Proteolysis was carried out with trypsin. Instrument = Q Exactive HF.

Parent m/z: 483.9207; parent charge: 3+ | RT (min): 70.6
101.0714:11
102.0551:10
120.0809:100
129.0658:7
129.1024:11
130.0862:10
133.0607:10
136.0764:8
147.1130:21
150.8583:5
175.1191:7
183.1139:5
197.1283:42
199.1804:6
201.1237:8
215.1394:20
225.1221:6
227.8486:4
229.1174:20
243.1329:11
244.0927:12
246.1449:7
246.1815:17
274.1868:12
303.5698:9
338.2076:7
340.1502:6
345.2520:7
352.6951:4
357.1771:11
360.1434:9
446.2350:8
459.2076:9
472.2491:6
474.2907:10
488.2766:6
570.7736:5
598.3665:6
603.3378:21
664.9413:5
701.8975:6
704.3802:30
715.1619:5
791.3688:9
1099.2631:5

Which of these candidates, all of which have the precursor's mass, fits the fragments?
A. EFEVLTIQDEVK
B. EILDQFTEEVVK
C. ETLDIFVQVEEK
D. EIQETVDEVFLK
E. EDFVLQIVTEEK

Answer: B
b and y ions matched in the spectrum: 2 for A, 8 for B, 2 for C, 2 for D and 2 for E.

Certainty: confident
Interpreted peaks: y1+ at 147.1130 | y2+ at 246.1815 | y3+ at 345.2520 | y4+ at 474.2907 | y5+ at 603.3378 | y6+ at 704.3802 | y6++ at 352.6951 | b2+ at 243.1329 | y1-H2O+ at 129.1024 | y1-NH3+ at 130.0862 | b2-H2O+ at 225.1221 | b3-H2O+ at 338.2076 | a1+ at 102.0551 | a2+ at 215.1394 | int. LD-CO at 201.1237 | int. LD at 229.1174 | int. DQ at 244.0927 | int. LDQ at 357.1771 | int. TEE at 360.1434 | int. TEEV at 459.2076 | immonium Q at 101.0714 | immonium F at 120.0809